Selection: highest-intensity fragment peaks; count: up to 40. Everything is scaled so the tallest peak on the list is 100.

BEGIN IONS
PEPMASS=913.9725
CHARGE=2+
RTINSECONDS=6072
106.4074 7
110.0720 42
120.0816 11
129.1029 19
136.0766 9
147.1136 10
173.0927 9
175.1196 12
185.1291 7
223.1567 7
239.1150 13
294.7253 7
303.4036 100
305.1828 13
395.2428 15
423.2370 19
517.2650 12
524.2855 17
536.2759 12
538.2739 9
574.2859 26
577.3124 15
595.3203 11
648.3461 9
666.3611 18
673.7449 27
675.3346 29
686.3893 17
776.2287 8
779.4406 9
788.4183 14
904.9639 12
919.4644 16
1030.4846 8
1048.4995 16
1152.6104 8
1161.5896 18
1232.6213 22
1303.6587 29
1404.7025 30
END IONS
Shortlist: {"TAIHTAAIEMLTGPDSAK": "99%"}
Mods: none
Formula: C78H131N21O27S
Theoretical neutral mass: 1825.9244 Da
Precursor mass error: +3.3 ppm
Bond coverage: 13 of 17
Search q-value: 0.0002
Protein: Hydroxysteroid dehydrogenase-like protein 2 (Hsdl2, Q9VB10)
Position in protein: 199-216
Protein's organism: Drosophila melanogaster
Neutral mass: 1825.930 Da
Order not fixed by the main ion series: T1-A2, I3-H4, P14-D15, S16-A17
Explained peaks: Imm-H at 110.07; y1-18 at 129.10; y1 at 147.11; b2 at 173.09; int AI at 185.13; int HT at 239.12; y3 at 305.18; a4 at 395.24; b4 at 423.24; y5 at 517.27; b5 at 524.29; y6 at 574.29; b6-18 at 577.31; b6 at 595.32; b7-18 at 648.35; b7 at 666.36; y7 at 675.33; b8 at 779.44; y8 at 788.42; prec-18^2 at 904.96; y9 at 919.46; y10-18 at 1030.48; y10 at 1048.50; b11 at 1152.61; y11 at 1161.59; y12 at 1232.62; y13 at 1303.66; y14 at 1404.70

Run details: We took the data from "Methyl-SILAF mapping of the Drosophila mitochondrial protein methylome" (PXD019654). This one is from Drosophila melanogaster. Enzyme: trypsin. Method used for fragmentation: HCD.